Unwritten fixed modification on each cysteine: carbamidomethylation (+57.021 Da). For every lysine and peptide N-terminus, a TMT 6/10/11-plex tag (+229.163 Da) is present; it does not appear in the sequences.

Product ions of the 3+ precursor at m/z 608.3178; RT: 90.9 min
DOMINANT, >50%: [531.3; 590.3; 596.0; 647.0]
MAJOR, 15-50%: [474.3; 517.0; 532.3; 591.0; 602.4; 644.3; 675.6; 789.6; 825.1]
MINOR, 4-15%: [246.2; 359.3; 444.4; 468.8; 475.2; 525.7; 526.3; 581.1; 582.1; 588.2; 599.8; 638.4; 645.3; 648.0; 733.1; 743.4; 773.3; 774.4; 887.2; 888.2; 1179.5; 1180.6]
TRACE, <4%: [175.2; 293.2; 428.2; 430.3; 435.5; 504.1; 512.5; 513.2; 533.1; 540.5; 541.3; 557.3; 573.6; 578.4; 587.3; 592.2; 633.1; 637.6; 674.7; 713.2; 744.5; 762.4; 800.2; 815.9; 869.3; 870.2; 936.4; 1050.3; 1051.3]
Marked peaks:
647.0  b10^2
531.3  y5
590.3  b9^2
825.1  b14^2
602.4  parent-18^3
675.6  b11^2
517.0  b8-18^2
789.6  b13^2
644.3  y6
474.3  y4
532.3  y5 13C
773.3  y7
246.2  y2
733.1  b12^2
444.4  b7^2
645.3  y6 13C
475.2  y4 13C
468.8  y8^2
1179.5  b9
743.4  b5
359.3  y3
936.4  y8
557.3  b3
428.2  b2
512.5  y9^2
175.2  y1
744.5  b5 13C
Best hit: VVEGEGSYELGDLAR
Probability: 99%
Calculated mass: 1821.9311 Da; Error: +0.2 ppm; Backbone bonds with an ion: 12 of 14

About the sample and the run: The sample under study is from Mus musculus. Protease for the digest: trypsin. Fragmentation = CID. MS2 resolution: low (0.5 m/z tolerance).